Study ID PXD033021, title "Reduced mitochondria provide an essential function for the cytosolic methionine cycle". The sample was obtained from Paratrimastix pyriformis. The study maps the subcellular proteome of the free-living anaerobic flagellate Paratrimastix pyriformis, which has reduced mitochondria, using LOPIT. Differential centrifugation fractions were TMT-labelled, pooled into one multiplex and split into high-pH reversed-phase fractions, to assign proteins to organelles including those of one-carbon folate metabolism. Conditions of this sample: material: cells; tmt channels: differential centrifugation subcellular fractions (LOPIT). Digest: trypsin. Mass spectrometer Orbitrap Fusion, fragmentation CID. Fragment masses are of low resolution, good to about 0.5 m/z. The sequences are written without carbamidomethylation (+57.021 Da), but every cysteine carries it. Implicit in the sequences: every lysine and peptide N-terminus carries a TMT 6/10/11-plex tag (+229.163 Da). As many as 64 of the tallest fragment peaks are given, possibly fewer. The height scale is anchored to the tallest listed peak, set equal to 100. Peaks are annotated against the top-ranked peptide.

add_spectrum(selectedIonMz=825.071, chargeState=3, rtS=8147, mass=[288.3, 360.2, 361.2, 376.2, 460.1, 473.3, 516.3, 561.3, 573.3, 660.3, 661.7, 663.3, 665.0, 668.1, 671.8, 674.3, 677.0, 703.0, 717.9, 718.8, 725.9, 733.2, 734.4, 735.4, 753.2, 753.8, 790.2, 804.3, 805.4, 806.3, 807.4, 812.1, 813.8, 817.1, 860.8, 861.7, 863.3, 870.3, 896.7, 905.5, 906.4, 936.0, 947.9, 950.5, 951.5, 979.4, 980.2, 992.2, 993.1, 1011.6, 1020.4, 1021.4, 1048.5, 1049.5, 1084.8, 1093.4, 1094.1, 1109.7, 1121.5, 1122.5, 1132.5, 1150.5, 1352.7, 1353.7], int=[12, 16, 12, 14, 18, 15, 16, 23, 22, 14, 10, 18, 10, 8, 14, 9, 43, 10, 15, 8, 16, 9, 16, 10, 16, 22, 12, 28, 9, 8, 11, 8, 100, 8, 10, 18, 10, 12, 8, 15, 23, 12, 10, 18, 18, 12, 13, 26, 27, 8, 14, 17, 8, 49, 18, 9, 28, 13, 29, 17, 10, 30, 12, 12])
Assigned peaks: 288.3 (y2), 516.3 (y4), 663.3 (y5), 677.0 (y12++), 717.9 (b12-H2O++), 733.2 (b5), 734.4 (y6), 804.3 (b6), 805.4 (b6 isotope), 863.3 (y7), 870.3 (b15++), 896.7 (b16-H2O++), 905.5 (b7), 950.5 (y8), 979.4 (b17++), 1020.4 (b8), 1021.4 (y9 or y19++), 1121.5 (b9), 1122.5 (b9 isotope), 1150.5 (b20++), 1352.7 (y12), 1353.7 (y12 isotope)
Peptide: SDTEAATDTPFSASEAFEVLR
Certainty: 99%
Molecular formula: C104[13C]4H166N25[15N]O40
Matched intensity: 34%
Protein: DNA-directed RNA polymerase subunit (PAPYR_1390, A0ABQ8USU9)
Location: 203-223